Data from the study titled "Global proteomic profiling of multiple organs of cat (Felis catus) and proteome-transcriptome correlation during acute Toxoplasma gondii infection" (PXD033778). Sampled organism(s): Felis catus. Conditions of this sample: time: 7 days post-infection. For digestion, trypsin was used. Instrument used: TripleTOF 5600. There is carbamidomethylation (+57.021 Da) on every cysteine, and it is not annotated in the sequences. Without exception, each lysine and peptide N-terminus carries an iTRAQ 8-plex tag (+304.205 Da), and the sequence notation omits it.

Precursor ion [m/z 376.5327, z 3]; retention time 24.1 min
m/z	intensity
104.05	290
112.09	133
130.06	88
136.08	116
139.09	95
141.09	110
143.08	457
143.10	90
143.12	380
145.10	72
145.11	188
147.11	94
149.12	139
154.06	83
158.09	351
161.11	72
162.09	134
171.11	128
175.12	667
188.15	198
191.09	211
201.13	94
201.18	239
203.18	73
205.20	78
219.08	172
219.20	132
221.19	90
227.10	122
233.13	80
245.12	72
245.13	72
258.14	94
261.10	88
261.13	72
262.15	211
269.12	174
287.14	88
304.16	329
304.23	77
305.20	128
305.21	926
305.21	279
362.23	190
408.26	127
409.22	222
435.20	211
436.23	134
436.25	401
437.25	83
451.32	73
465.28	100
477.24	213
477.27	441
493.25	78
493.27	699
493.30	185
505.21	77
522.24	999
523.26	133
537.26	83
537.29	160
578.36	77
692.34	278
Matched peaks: y1 at 175.12, y2 at 304.16, y3 at 435.20, y4 at 522.24, y6 at 692.34, b1 at 436.25, b2 at 493.27, y1-NH3 at 158.09, y4-NH3 at 505.21, a1 at 408.26, a2 at 465.28, a3 at 578.36, internal GLS at 258.14, imm(M) at 104.05, imm(R-NH3) at 112.09, intact tag at 305.21
Best candidate: MGLSMER, very strong, 99%
Modifications: only the fixed ones | Calculated mass: 1126.5782 Da | Precursor mass error: -1.7 ppm | Matched intensity: 40% | Cleavages seen: 6 of 6 | From protein: RRM domain-containing protein (HNRNPM, A0ABI7ZIK1) | Location: 576-582 | Residues the ladder does not order: none